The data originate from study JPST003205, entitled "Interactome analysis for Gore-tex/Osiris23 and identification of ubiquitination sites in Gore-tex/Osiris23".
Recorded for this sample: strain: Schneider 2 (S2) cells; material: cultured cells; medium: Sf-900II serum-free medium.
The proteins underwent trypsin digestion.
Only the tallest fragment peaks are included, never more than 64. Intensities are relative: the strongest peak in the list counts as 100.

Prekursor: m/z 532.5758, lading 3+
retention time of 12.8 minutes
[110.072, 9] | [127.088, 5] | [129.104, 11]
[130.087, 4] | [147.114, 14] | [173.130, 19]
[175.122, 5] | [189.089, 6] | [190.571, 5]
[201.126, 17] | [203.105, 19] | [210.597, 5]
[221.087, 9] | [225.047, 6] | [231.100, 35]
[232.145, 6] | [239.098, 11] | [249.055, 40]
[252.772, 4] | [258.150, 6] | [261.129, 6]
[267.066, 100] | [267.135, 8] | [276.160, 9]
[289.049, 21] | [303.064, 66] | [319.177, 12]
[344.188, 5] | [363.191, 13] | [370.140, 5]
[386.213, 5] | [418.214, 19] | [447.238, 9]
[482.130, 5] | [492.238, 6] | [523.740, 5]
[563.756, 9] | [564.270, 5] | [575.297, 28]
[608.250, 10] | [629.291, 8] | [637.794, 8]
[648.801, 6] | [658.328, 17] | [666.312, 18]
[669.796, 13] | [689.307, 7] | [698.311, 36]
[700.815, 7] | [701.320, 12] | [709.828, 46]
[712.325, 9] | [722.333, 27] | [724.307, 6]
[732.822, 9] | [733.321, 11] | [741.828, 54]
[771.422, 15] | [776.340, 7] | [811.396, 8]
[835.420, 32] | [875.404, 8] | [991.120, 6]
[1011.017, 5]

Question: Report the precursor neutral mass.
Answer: Evaluating 3 × (m/z − 1.00728) gives 1594.706 Da.

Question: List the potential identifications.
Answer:
1. ISGPDNHVM(ox)HESEK, probability 99%

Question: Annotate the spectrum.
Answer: y13 2+ at 741.83 | y13-CH4SO 2+ at 709.83 | y12 2+ at 698.31 | a2 at 173.13 | y12-CH4SO 2+ at 666.31 | b2 at 201.13 | y1 at 147.11 | y3 at 363.19 | y11 2+ at 669.80 | y13-NH3 2+ at 733.32 | y1-H2O at 129.10 | y2 at 276.16 | y13-H2O 2+ at 732.82 | y9 2+ at 563.76 | imm(H) at 110.07 | y11-CH4SO 2+ at 637.79 | y5 at 629.29 | y7 at 875.40 | y6 at 776.34 | y12-H2O 2+ at 689.31 | y4 at 492.24 | b3 at 258.15 | y1-NH3 at 130.09

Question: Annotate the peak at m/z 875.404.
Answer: m/z 875.404 is assigned as y7, that is, the last 7 residues (VMHESEK), charge 1+.